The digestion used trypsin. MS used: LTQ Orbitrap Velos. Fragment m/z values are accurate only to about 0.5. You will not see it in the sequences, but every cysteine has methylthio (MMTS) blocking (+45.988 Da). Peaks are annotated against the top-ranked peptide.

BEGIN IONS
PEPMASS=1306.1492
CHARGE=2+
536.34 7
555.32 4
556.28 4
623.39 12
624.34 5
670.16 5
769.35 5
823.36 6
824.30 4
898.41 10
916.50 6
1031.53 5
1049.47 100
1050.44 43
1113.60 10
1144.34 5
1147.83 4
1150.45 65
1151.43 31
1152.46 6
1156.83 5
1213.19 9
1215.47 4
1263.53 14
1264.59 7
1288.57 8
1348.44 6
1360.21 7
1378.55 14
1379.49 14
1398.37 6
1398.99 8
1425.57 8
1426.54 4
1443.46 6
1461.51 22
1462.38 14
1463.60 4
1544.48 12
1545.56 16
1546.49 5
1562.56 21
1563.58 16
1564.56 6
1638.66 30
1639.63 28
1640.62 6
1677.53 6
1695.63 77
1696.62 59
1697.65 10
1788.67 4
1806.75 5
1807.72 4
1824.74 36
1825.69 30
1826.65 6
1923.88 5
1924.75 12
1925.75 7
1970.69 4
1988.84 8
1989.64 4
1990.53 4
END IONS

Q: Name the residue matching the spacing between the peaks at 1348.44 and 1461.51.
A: That is a gap of 113.07, so it matches leucine or isoleucine (L/I) (residue mass 113.08).

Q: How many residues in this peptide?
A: The peptide has 23 residues.

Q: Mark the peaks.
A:
y4	536.34
y7 +SLS	823.36
y9 +PE	1049.47
y10 +T	1150.45
y11 +I	1263.53
y12 +D	1378.55
y14 +PY	1638.66
y15 +G	1695.63
y16 +E	1824.74
y17 +V	1923.88
y21^2+	1213.19
b12	1348.44
b13 +I	1461.51
b14 +T	1562.56
b16 +PE	1788.67
b18 +SL	1988.84
y9-H2O	1031.53
y16-H2O	1806.75
b6-H2O	670.16
b7-H2O	769.35
b8-H2O	898.41
b11-H2O	1215.47
b13-H2O	1443.46
b14-H2O	1544.48
b14-NH3	1545.56
b18-H2O	1970.69
y11-H2O^2+ or y5	623.39
y7 isotope	824.30
y9 isotope	1050.44
y10 isotope	1151.43
y11 isotope	1264.59
y12 isotope	1379.49
b13 isotope	1462.38
b14-NH3 isotope	1546.49
b14 isotope	1563.58
y14 isotope	1639.63
y15 isotope	1696.62
y16 isotope	1825.69

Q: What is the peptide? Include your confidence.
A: SVLSWDVEGPYDITPESLSLFTR (prob. 99%)

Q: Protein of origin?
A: NADH dehydrogenase [ubiquinone] 1 alpha subcomplex assembly factor 3 (BEMITA_LOCUS7780, A0A9P0ABB5), residues 83 to 105.